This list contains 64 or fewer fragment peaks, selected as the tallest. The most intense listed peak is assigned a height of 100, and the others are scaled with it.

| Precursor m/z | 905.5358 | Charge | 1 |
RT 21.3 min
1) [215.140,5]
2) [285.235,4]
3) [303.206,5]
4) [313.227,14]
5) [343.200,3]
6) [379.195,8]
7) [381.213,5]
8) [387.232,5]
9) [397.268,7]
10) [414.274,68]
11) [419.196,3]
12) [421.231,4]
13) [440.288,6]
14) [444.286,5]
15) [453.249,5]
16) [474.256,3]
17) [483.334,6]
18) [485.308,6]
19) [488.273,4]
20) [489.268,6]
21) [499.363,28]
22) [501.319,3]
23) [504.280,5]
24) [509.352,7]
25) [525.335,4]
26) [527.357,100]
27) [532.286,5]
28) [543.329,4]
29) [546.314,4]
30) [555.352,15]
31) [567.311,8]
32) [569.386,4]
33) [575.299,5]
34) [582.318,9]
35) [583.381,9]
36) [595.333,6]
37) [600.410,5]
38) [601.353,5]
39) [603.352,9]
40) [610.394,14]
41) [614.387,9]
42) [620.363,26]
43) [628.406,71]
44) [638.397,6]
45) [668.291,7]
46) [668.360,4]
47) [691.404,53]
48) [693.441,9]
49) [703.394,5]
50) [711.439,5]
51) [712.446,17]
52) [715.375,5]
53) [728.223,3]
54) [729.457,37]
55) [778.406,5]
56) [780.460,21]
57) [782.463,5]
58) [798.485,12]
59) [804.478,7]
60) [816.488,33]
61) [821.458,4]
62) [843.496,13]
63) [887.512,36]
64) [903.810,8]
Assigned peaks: b5 527.357, b6 628.406, b4 414.274, y7 691.404, b7 729.457, precursor-H2O 887.512, b8 816.488, a5 499.363, y6 620.363, b6-H2O 610.394, internal LAK 313.227, b8-H2O 798.485, b5-H2O 509.352, y8 804.478, internal KITT 444.286, b7-H2O 711.439, a6 600.410, b2 215.140, y5-H2O 474.256
Peptide matches:
1) TLAKITTSA - 0.99
Mods: none | Chemical formula: C39H72N10O14 | Calculated monoisotopic mass: 904.5229 Da | Mass error: +6.2 ppm | Cleavages seen: 8 of 8 | Source protein: Mucin-20 (MUC20, Q8N307) | Location: 624-632 | Organism: Homo sapiens | Neutral mass: 904.529 Da | Order not fixed by the main ion series: none

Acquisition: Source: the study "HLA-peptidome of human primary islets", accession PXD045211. The sample was taken from Homo sapiens. The sample: material: pancreatic islets; clinical group: non-diabetic donor; treatment: none (untreated); extract: HLA class I-bound peptides (W6/32 immunoprecipitation). The workflow contained no protease digestion step. Measurements were performed with timsTOF SCP as the instrument.